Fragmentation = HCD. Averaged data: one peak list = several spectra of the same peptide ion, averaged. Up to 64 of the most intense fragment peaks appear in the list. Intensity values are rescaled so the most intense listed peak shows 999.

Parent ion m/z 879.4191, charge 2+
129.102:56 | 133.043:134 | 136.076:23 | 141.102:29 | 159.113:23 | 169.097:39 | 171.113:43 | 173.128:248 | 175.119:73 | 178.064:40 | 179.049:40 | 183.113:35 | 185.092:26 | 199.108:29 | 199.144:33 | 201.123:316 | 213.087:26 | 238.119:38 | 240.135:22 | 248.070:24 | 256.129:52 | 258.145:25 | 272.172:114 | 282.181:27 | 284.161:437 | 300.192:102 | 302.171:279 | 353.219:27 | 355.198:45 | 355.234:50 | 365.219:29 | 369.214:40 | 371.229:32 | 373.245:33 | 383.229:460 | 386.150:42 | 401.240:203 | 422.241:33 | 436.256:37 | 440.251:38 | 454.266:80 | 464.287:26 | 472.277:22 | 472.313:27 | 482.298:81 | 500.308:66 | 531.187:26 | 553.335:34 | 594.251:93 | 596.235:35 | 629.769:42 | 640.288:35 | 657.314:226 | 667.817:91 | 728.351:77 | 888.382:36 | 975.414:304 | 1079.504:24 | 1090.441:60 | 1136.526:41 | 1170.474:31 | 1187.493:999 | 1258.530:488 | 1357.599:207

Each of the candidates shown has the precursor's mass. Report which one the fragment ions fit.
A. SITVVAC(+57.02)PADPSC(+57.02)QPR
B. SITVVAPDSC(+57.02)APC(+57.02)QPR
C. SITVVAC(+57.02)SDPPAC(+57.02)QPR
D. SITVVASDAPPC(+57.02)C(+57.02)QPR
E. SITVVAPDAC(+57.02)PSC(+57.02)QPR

B (SITVVAPDSC(+57.02)APC(+57.02)QPR). Matched b and y ions by option: 11 for A, 16 for B, 12 for C, 11 for D and 13 for E.

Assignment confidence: 0.99
Fragment assignments: 133.043 imm. C(cam); 141.102 AP-CO internal; 169.097 AP internal; 171.113 VA internal; 173.128 a2; 175.119 y1; 183.113 b2-H2O; 185.092 PD-CO internal; 199.144 VV internal; 201.123 b2; 213.087 PD internal; 248.070 SC(+57.02) internal; 272.172 y2; 282.181 TVV-H2O internal; 284.161 b3-H2O; 300.192 TVV internal; 302.171 b3; 371.229 TVVA internal; 373.245 a4; 383.229 b4-H2O; 386.150 PC(+57.02)Q internal; 401.240 b4; 472.313 a5; 482.298 b5-H2O; 500.308 b5; 531.187 PDSC(+57.02)A internal; 553.335 b6-H2O; 594.251 y10++; 629.769 y11++; 640.288 y5-NH3; 657.314 y5; 728.351 y6; 888.382 y7; 975.414 y8; 1090.441 y9; 1170.474 y10-NH3; 1187.493 y10; 1258.530 y11; 1357.599 y12